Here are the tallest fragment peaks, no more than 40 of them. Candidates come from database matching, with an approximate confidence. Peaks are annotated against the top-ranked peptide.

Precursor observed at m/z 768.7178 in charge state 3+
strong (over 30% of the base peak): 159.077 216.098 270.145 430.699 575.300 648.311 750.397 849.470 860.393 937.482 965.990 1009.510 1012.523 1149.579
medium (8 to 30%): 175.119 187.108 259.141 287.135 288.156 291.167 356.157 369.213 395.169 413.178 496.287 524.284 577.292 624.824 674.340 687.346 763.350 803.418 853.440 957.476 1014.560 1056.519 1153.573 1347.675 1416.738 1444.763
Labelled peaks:
175.119: y1
648.311: y6
763.350: y7
860.393: y8
430.699: y8++
1056.519: y10
1153.573: y11
577.292: y11++
1347.675: y13
674.340: y13++
853.440: y16++
937.482: y18++
965.990: y19++
1009.510: y20++
159.077: b2
216.098: b3
287.135: b4
957.476: b11
624.824: b14++
1444.763: b16
356.157: b5-H2O
413.178: b6-H2O
259.141: a4
270.145: int PAT
Match: TGGASGPATTRPPPPVPDSAMPSR
Est. probability: 0.99
Other candidates: none
Calculated mass: 2303.1328 Da | Precursor error: -0.5 ppm | Matched intensity: 71% | Bonds covered: 13 of 23 | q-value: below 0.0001 | Protein match: FHA domain protein (MXAN_3203, Q1D7G9) | Protein positions: 136-159 | Protein's organism: Myxococcus xanthus | Observed mass: 2303.132 Da | Residues whose order the peaks leave open: T1-G2, P7-A8, T9-R11, P15-V16, S19-S23
Looks chimeric with: SVTVHYVGTLTSGSK (2+, m/z 768.41): b2 187.108, b3 288.156, y3 291.167, b5 524.284, b6 687.346, y8 750.397, y9 849.470

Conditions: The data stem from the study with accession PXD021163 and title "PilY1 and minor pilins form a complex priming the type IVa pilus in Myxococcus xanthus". Biological source: Myxococcus xanthus DK 1622. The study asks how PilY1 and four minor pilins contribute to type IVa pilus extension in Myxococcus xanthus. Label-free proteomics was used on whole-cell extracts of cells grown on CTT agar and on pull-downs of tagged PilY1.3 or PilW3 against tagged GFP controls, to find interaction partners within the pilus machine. Experimental condition: strain: DK1622 derivative. Enzyme: trypsin. The instrument used was Q Exactive.